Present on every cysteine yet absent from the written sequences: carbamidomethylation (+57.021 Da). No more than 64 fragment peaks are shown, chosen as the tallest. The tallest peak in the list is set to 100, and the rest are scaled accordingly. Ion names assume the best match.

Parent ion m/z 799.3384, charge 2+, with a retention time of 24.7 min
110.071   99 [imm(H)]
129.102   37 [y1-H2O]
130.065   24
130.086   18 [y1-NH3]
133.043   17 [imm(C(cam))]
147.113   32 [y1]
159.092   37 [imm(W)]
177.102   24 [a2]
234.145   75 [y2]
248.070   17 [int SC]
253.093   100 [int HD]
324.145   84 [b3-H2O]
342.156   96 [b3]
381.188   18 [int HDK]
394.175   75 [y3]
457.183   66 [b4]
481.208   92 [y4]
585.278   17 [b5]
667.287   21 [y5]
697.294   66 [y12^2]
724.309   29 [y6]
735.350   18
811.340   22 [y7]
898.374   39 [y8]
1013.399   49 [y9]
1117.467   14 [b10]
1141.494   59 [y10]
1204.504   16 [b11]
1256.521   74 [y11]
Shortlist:
- GFHDKDSSGWSCSK, 0.99
Modifications: only the fixed ones
Precursor error: -0.3 ppm
Source protein: ATP-dependent RNA helicase DDX3Y (DDX3Y, O15523)
Residues: 51-64
Taxon: Homo sapiens
Precursor neutral mass: 1596.662 Da

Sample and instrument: The origin of the sample is Homo sapiens. Sample details: clinical group: histologically normal; time: adult; material: testis; extract: basic reversed-phase peptide fractionation; method: basic reversed-phase fractionation, LTQ Orbitrap Elite; fraction: 03. Proteins were cut into peptides with trypsin. Spectra were acquired by HCD fragmentation.